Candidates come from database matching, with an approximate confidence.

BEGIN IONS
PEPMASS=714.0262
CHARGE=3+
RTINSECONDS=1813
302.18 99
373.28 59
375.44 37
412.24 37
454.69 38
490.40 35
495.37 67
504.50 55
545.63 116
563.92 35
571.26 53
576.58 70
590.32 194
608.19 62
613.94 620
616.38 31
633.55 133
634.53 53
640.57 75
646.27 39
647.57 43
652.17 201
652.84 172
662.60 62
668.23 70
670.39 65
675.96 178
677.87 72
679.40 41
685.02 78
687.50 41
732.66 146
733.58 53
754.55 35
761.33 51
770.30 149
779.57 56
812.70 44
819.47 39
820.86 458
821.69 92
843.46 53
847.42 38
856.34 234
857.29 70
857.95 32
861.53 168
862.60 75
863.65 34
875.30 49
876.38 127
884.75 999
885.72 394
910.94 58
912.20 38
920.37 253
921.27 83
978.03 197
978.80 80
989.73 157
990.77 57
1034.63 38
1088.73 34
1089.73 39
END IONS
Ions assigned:
mz,ion
375.44,y3
504.50,y4
633.55,y5
732.66,y6
861.53,y7
989.73,y8
1088.73,y9
770.30,y13 2+
820.86,y14 2+
856.34,y15 2+
884.75,y16 2+
590.32,y16 3+
920.37,y17 2+
675.96,y19 3+
302.18,b3
373.28,b4
576.58,b12 2+
640.57,b13 2+
754.55,b15 2+
634.53,y5 M+1
733.58,y6 M+1
862.60,y7 M+1
990.77,y8 M+1
Best candidate: DADAGATNAKHVKEVEEVTR, confident, 99%
Calculated mass: 2139.0556 Da | Matched intensity: 51% | Source protein: Arginase (rocF, A0A558GEV3) | Location: 60-79 | Measured neutral mass: 2139.057 Da | Order taken from the database: A2-D3, N8-H11, V18-R20

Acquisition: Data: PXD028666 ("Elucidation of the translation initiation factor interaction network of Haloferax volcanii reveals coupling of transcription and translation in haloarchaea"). Source species: Haloferax volcanii. Digested with trypsin. Fragmentation: CID; instrument: LTQ Orbitrap Velos. MS2 resolution: low (0.5 m/z tolerance).